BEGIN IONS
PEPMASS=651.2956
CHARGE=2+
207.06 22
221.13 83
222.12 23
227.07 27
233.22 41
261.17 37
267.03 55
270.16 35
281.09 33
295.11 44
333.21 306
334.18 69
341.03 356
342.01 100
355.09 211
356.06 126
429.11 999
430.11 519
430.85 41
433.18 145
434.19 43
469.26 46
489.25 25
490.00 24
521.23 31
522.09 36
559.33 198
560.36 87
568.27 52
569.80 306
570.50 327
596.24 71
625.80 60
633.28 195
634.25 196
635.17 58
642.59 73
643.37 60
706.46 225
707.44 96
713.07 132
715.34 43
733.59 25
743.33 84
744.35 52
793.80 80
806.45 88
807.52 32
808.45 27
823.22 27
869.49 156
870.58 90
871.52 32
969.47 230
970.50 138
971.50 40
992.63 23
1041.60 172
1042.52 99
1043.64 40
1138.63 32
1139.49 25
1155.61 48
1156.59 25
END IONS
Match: YPD(+57.02)YFPEWK (confidence 90%)
Molecular formula: C65H80N12O17; Calculated mass: 1300.5764 Da; Error: +0.2 ppm; Explained intensity: 39%; Backbone bonds with an ion: 7 of 8; Protein match: Actin-like protein ARP9 (ARP9, Q05123); Residues: 412-420; Residues the ladder does not order: P6-E7
Interpreted peaks:
- 233.22: a2
- 261.17: b2
- 333.21: y2
- 433.18: b3
- 434.19: b3 isotope
- 559.33: y4
- 560.36: y4 isotope
- 568.27: a4
- 569.80: y8++
- 596.24: b4
- 706.46: y5
- 707.44: y5 isotope
- 715.34: a5
- 743.33: b5
- 744.35: b5 isotope
- 869.49: y6
- 870.58: y6 isotope
- 969.47: b7
- 970.50: b7 isotope
- 1041.60: y7
- 1042.52: y7 isotope
- 1138.63: y8
- 1139.49: y8 isotope
- 1155.61: b8
- 1156.59: b8 isotope

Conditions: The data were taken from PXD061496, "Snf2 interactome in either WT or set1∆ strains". Biological source: Saccharomyces cerevisiae. The sample: material: Snf2-GFP affinity purification; extract: GFP nanobody pull-down, in-gel trypsin digest. The digestion used trypsin. The experiment used Orbitrap Fusion as its mass spectrometer. Expect fragment mass errors of up to 0.5 m/z.